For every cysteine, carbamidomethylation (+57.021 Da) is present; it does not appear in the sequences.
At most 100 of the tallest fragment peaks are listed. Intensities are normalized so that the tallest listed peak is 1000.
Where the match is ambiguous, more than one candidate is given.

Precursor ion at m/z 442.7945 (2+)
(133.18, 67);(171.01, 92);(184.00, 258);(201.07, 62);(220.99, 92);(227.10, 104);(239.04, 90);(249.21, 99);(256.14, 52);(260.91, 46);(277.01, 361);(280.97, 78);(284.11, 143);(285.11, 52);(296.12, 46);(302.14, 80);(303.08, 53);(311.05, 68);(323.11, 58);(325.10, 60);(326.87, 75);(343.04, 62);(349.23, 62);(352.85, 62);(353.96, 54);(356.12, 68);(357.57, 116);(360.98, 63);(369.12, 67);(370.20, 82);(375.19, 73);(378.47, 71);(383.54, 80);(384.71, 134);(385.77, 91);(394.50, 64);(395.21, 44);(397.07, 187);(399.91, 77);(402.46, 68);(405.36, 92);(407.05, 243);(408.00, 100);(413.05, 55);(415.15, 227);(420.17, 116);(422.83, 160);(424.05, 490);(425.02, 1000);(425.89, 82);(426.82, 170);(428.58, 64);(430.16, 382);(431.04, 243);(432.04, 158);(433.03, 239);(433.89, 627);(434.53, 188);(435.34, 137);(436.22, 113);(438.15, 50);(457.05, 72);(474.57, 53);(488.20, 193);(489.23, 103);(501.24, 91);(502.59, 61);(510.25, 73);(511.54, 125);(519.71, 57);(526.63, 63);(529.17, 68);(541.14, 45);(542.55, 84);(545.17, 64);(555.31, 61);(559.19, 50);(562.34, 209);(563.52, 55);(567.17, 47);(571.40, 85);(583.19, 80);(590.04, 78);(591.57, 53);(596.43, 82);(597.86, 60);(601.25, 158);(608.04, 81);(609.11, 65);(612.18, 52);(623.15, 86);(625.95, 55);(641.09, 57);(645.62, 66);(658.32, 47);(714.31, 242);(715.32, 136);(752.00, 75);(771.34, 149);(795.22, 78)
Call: LLLGLVEK (prob. 0.80)
Assignments: 375.19 is y_3, 488.20 is y_4, 545.17 is y_5, 658.32 is y_6, 771.34 is y_7, 227.10 is b_2, 397.07 is b_4, 510.25 is b_5, 433.89 is parent-H2O++

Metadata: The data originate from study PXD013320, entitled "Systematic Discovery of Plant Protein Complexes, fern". In terms of species, the sample is from Ceratopteris richardii. Sample details: run type: fraction series; material: frond extract; extract: native extract, size exclusion chromatography. Digestion protease: trypsin. The instrument was Orbitrap Fusion. Fragment tolerance: 0.5 m/z.